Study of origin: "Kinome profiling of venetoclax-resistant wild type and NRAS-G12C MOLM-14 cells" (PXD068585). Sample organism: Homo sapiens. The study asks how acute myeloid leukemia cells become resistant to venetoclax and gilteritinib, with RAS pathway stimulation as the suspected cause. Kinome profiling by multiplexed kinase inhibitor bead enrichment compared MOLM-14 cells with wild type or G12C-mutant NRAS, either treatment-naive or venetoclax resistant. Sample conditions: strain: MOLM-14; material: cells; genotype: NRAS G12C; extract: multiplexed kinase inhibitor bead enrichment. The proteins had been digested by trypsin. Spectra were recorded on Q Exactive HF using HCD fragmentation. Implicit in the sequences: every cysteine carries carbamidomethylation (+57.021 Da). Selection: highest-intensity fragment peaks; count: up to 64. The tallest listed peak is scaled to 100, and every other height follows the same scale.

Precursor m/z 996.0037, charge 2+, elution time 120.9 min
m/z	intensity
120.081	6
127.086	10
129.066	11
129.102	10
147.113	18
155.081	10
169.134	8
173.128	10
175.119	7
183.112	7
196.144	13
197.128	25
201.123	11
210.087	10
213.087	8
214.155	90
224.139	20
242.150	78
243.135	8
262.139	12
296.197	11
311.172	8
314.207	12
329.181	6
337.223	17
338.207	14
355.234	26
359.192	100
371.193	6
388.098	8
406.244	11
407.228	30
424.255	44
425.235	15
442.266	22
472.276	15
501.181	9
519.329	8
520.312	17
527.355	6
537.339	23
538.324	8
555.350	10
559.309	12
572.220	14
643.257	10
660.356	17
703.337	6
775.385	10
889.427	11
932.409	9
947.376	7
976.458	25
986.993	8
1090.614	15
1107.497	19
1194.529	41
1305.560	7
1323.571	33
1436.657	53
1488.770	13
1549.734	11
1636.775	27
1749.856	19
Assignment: QIISILESMSNDTSLPDK, firm
Theoretical neutral mass: 1989.9929 Da
Precursor error: -0.0 ppm
Share of listed intensity explained: 76%
Source protein: Mitogen-activated protein kinase kinase kinase 20 (MAP3K20, Q9NYL2)
Species: Homo sapiens
Assigned peaks:
* 147.113 = y1
* 262.139 = y2
* 359.192 = y3
* 472.276 = y4
* 559.309 = y5
* 660.356 = y6
* 775.385 = y7
* 889.427 = y8
* 976.458 = y9
* 1107.497 = y10
* 1194.529 = y11
* 1323.571 = y12
* 1436.657 = y13
* 1549.734 = y14
* 1636.775 = y15
* 1749.856 = y16
* 242.150 = b2
* 355.234 = b3
* 442.266 = b4
* 555.350 = b5
* 129.102 = y1-H2O
* 1305.560 = y12-H2O
* 224.139 = b2-H2O
* 337.223 = b3-H2O
* 338.207 = b3-NH3
* 424.255 = b4-H2O
* 425.235 = b4-NH3
* 537.339 = b5-H2O
* 538.324 = b5-NH3
* 214.155 = a2
* 527.355 = a5
* 986.993 = prec-H2O^2
* 173.128 = IS-CO internal
* 183.112 = IS-H2O internal
* 201.123 = IS internal
* 213.087 = PD internal
* 243.135 = LE internal
* 296.197 = IIS-H2O internal
* 314.207 = IIS internal